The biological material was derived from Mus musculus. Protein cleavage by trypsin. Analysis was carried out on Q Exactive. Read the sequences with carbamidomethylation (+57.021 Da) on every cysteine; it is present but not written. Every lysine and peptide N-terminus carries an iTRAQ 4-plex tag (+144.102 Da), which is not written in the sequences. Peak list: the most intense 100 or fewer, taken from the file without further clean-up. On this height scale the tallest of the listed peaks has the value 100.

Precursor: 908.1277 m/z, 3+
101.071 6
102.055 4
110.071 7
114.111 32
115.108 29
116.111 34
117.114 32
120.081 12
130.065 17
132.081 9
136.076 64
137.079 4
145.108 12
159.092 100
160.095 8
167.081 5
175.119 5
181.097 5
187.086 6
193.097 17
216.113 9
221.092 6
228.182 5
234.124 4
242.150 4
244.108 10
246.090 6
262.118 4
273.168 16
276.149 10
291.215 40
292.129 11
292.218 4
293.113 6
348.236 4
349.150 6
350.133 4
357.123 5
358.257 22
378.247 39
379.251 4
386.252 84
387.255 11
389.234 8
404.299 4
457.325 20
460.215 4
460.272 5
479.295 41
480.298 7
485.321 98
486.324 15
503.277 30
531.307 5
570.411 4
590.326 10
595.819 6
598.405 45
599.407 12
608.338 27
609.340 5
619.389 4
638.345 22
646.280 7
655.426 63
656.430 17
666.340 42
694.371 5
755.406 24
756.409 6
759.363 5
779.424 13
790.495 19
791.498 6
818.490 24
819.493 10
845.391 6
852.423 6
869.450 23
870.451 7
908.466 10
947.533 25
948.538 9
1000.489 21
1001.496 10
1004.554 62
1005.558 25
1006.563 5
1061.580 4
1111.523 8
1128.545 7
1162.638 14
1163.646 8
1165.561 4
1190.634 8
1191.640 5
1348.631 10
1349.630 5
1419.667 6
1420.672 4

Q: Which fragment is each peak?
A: 291.22 = y1 +K, 378.25 = y2 +S, 479.30 = y3 +T, 608.34 = y4 +E, 755.41 = y5 +F, 869.45 = y6 +N, 1000.49 = y7 +M, 1128.55 = y8 +Q, 1348.63 = y10 +GY, 1419.67 = y11 +A, 273.17 = b2 +GA, 386.25 = b3 +L, 485.32 = b4 +V, 598.41 = b5 +L, 655.43 = b6 +G, 818.49 = b7 +Y, 947.53 = b8 +E, 1004.55 = b9 +G, 1190.63 = b10 +W, 590.33 = y4-H2O, 852.42 = y6-NH3, 1111.52 = y8-NH3, 358.26 = a3, 457.33 = a4, 570.41 = a5, 790.50 = a7, 1162.64 = a10, 193.10 = internal GY-CO, 216.11 = internal GW-CO, 221.09 = internal GY, 234.12 = internal NF-CO, 242.15 = internal LAG, 244.11 = internal GW, 246.09 = internal MN, 262.12 = internal NF, 292.13 = internal YQ, 293.11 = internal YE, 349.15 = internal GYQ, 350.13 = internal GYE, 101.07 = imm Q, 102.06 = imm E, 120.08 = imm F, 136.08 = imm Y, 159.09 = imm W, 145.11 = cleaved tag, 114.11 = tag reporter, 115.11 = tag reporter, 116.11 = tag reporter, 117.11 = tag reporter, 137.08 = imm Y isotope, 160.10 = imm W isotope, 292.22 = y1 isotope, 379.25 = y2 isotope, 387.26 = b3 isotope, 480.30 = y3 isotope, 486.32 = b4 isotope, 599.41 = b5 isotope, 609.34 = y4 isotope, 656.43 = b6 isotope, 756.41 = y5 isotope, 791.50 = a7 isotope, 819.49 = b7 isotope, 870.45 = y6 isotope, 948.54 = b8 isotope, 1001.50 = y7 isotope, 1005.56 = b9 isotope, 1006.56 = b9 2nd isotope, 1163.65 = a10 isotope, 1191.64 = b10 isotope, 1349.63 = y10 isotope, 1420.67 = y11 isotope

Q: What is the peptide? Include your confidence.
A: GALVLGYEGWLAGYQMNFETSK (high, 99%)

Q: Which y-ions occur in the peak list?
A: y1, y2, y3, y4, y5, y6, y7, y8, y10 and y11.

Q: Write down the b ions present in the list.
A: b2, b3, b4, b5, b6, b7, b8, b9 and b10.

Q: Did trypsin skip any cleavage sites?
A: Count: 0.

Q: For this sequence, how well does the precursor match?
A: Expected m/z 908.1311; deviation -3.8 ppm.